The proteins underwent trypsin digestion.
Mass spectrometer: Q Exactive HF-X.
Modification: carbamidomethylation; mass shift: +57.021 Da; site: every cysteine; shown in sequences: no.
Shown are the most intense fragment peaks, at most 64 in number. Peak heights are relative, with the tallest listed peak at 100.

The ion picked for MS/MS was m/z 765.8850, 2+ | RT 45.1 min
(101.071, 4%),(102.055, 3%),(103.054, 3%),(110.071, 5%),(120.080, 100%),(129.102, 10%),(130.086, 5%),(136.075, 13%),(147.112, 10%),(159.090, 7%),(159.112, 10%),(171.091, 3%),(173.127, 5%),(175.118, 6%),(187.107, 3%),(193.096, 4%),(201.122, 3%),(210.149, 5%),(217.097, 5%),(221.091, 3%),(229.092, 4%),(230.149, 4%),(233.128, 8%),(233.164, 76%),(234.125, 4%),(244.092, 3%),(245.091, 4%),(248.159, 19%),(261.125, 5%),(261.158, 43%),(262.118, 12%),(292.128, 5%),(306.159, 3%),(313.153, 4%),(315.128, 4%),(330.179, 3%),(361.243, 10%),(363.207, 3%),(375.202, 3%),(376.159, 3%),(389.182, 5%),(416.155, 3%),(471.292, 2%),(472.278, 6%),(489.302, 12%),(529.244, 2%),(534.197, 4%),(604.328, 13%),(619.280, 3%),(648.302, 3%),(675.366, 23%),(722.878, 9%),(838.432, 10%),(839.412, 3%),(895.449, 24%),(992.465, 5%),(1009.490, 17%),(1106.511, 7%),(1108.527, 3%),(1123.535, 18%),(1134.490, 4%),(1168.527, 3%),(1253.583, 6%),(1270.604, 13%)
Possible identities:
1. FLFNNGYADQITK (very high)
Precursor error: +2.6 ppm | Share of listed intensity explained: 80% | Backbone bonds with an ion: 11 of 12 | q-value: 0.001 | Measured neutral mass: 1529.755 Da
Interpreted peaks:
(101.071, 4%) [imm Q],(102.055, 3%) [unassigned],(103.054, 3%) [unassigned],(110.071, 5%) [unassigned],(120.080, 100%) [imm F],(129.102, 10%) [y1-H2O],(130.086, 5%) [y1-NH3],(136.075, 13%) [imm Y],(147.112, 10%) [y1],(159.090, 7%) [unassigned],(159.112, 10%) [unassigned],(171.091, 3%) [unassigned],(173.127, 5%) [unassigned],(175.118, 6%) [unassigned],(187.107, 3%) [unassigned],(193.096, 4%) [int(GY-CO)],(201.122, 3%) [unassigned],(210.149, 5%) [unassigned],(217.097, 5%) [unassigned],(221.091, 3%) [int(GY)],(229.092, 4%) [int(NN)],(230.149, 4%) [y2-H2O],(233.128, 8%) [unassigned],(233.164, 76%) [a2],(234.125, 4%) [int(FN-CO)],(244.092, 3%) [int(DQ)],(245.091, 4%) [unassigned],(248.159, 19%) [y2],(261.125, 5%) [unassigned],(261.158, 43%) [b2],(262.118, 12%) [int(FN)],(292.128, 5%) [int(GYA)],(306.159, 3%) [unassigned],(313.153, 4%) [unassigned],(315.128, 4%) [int(ADQ)],(330.179, 3%) [unassigned],(361.243, 10%) [y3],(363.207, 3%) [unassigned],(375.202, 3%) [int(LFN)],(376.159, 3%) [int(FNN)],(389.182, 5%) [unassigned],(416.155, 3%) [unassigned],(471.292, 2%) [y4-H2O],(472.278, 6%) [y4-NH3],(489.302, 12%) [y4],(529.244, 2%) [unassigned],(534.197, 4%) [unassigned],(604.328, 13%) [y5],(619.280, 3%) [b5-NH3],(648.302, 3%) [unassigned],(675.366, 23%) [y6],(722.878, 9%) [unassigned],(838.432, 10%) [y7],(839.412, 3%) [unassigned],(895.449, 24%) [y8],(992.465, 5%) [y9-NH3],(1009.490, 17%) [y9],(1106.511, 7%) [y10-NH3],(1108.527, 3%) [unassigned],(1123.535, 18%) [y10],(1134.490, 4%) [unassigned],(1168.527, 3%) [unassigned],(1253.583, 6%) [y11-NH3],(1270.604, 13%) [y11]